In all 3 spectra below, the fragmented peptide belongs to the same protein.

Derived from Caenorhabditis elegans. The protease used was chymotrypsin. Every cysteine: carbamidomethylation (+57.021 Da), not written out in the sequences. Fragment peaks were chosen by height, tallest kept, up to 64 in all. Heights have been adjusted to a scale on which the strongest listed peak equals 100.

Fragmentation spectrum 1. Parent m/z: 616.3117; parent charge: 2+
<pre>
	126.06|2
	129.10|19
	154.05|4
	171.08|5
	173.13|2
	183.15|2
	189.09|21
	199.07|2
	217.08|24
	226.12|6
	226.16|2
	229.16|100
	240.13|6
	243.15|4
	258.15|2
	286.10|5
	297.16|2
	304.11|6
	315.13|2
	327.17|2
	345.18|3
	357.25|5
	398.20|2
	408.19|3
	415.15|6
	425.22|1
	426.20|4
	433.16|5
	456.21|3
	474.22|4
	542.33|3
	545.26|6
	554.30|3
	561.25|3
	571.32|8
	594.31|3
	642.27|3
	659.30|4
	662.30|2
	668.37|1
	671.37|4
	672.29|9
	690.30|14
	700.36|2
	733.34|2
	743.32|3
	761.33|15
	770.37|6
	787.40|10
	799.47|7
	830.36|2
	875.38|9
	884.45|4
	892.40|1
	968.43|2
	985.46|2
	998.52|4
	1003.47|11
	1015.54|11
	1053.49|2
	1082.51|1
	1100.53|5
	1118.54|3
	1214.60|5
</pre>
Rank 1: SESEKEANKPL (99%)
Interpreted peaks:
189.09	a2
199.07	b2-18
217.08	b2
226.16	int. KP
229.16	y2
240.13	int. EK-18
243.15	int. NK
258.15	int. EK
286.10	b3-18
304.11	b3
315.13	int. EAN
327.17	int. SEK-18
345.18	int. SEK
357.25	y3
415.15	b4-18
433.16	b4
474.22	int. ESEK
542.33	y5
561.25	b5
662.30	a6
671.37	y6
672.29	b6-18
690.30	b6
733.34	a7
743.32	b7-18
761.33	b7
799.47	y7
875.38	b8
985.46	b9-18
998.52	y9-17
1003.47	b9
1015.54	y9
1082.51	b10-18
1100.53	b10

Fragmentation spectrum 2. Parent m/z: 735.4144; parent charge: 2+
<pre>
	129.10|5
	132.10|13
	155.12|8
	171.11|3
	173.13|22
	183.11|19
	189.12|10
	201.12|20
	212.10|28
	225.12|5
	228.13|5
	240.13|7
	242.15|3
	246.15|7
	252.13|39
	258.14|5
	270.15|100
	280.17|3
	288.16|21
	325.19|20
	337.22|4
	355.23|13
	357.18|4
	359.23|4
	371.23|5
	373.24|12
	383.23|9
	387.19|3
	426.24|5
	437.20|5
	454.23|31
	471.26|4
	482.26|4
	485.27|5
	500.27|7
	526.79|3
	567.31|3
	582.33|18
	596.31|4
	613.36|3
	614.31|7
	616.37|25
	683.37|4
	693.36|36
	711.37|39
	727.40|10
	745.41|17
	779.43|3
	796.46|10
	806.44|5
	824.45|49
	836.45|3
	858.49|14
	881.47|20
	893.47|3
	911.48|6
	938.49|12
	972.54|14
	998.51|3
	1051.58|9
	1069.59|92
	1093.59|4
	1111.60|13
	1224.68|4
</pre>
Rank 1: LSSLPNLEKEIGGL (99%)
Interpreted peaks:
132.10	y1
171.11	y2-18
173.13	a2
183.11	b2-18
189.12	y2
201.12	b2
212.10	int. PN
228.13	y3-18
240.13	int. EK-18
246.15	y3
258.14	int. EK
270.15	b3-18
288.16	b3
325.19	int. LPN
357.18	int. NLE
359.23	y4
371.23	int. LEK
383.23	b4-18
387.19	int. EKE
454.23	int. PNLE
485.27	int. NLEK
500.27	int. LEKE
526.79	y10-17^2+
582.33	int. PNLEK
616.37	y6
711.37	int. PNLEKE
727.40	y7-18
745.41	y7
836.45	b8-18
858.49	y8
972.54	y9
1051.58	y10-18
1069.59	y10
1093.59	b10-18
1111.60	b10
1224.68	b11

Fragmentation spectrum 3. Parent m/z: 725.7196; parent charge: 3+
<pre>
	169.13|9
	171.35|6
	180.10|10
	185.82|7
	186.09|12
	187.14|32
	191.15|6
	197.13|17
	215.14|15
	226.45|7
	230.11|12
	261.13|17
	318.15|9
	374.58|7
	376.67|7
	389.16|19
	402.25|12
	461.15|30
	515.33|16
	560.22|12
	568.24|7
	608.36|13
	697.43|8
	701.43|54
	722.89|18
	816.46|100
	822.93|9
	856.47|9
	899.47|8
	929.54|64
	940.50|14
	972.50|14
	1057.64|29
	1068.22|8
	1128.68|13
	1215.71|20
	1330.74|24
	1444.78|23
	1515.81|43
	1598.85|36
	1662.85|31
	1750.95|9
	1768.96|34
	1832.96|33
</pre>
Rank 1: LTQGIM[Oxidation]ANDSAKIDSVIRNL (99%)
Interpreted peaks:
186.09	int. QG
187.14	a2
197.13	b2-18
215.14	b2
230.11	int. TQ
261.13	int. IM[Oxidation]
318.15	int. GIM[Oxidation]
402.25	y3
515.33	y4
608.36	y11^2+
701.43	y6
722.89	y13^2+
816.46	y7
822.93	y15-18^2+
929.54	y8
972.50	y18-17^2+
1057.64	y9
1128.68	y10
1215.71	y11
1330.74	y12
1444.78	y13
1515.81	y14
1598.85	y15-64
1662.85	y15
1768.96	y17-64
1832.96	y17

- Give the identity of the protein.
  Small-subunit processome Utp12 domain-containing protein (CELE_T10B5.3, O76407).

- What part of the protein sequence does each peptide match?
  SESEKEANKPL (46-56), LTQGIMANDSAKIDSVIRNL (87-106), LSSLPNLEKEIGGL (160-173).

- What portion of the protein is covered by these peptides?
  Sequence coverage is 15% (45 of 295 residues).